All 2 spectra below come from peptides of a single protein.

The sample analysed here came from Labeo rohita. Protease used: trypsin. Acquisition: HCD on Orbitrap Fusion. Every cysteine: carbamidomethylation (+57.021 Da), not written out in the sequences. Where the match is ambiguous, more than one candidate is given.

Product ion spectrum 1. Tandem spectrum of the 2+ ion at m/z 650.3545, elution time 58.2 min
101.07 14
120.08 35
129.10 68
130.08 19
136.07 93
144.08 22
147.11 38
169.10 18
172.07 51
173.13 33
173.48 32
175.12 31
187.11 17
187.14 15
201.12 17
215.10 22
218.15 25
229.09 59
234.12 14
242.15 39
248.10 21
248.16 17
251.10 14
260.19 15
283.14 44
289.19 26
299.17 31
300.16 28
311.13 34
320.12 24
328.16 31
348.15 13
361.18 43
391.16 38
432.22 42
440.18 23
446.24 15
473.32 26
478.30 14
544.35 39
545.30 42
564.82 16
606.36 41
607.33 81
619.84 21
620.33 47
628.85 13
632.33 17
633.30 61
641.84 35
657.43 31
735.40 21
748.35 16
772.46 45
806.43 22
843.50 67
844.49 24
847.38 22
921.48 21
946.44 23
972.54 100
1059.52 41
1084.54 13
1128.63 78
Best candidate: [+43.0058]-QGVEADIAGLRK - 90%
Matched peaks:
101.07,imm(Q)
129.10,y1-H2O
130.08,y1-NH3
144.08,a1
147.11,y1
172.07,b1
229.09,b2
242.15,int IAG
300.16,a3
311.13,b3-NH3
328.16,b3
440.18,b4-NH3
473.32,y4
544.35,y5
564.82,y11++
641.84,p-NH3++
657.43,y6
772.46,y7
843.50,y8
972.54,y9
1128.63,y11

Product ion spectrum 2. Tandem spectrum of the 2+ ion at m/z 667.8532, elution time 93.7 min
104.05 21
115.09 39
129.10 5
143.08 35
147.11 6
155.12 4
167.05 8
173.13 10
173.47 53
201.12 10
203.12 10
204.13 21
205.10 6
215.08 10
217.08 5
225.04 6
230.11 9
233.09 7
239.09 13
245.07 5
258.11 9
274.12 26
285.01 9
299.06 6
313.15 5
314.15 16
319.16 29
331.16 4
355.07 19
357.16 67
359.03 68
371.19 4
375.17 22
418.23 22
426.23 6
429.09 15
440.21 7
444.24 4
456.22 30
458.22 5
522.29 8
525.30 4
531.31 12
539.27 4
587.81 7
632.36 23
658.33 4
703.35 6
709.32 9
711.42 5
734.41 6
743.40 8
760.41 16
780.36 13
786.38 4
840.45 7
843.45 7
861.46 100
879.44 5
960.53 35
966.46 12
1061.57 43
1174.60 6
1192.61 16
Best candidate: [+43.0058]-VMTVTQTLVDGK - 85%
Matched peaks:
104.05,imm(M)
115.09,a1
129.10,y1-H2O
143.08,b1
147.11,y1
173.13,int TV-CO
201.12,int TV
204.13,y2
205.10,int MT-CO
215.08,int MT-H2O
230.11,int TQ
233.09,int MT
274.12,b2
313.15,int TQT-H2O
319.16,y3
331.16,int TQT
357.16,b3-H2O
375.17,b3
418.23,y4
444.24,int TQTL
456.22,b4-H2O
522.29,y10-H2O++
531.31,y5
587.81,y11-H2O++
632.36,y6
760.41,y7
843.45,y8-H2O
861.46,y8
960.53,y9
1061.57,y10
1174.60,y11-H2O
1192.61,y11

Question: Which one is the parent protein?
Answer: Type I cytoskeletal 18 (ROHU_030168, A0A498L7I0).

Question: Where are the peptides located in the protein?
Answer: QGVEADIAGLRK (183-194), VMTVTQTLVDGK (410-421).

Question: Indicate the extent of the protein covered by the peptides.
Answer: In residues: 24 of 434, or 6%.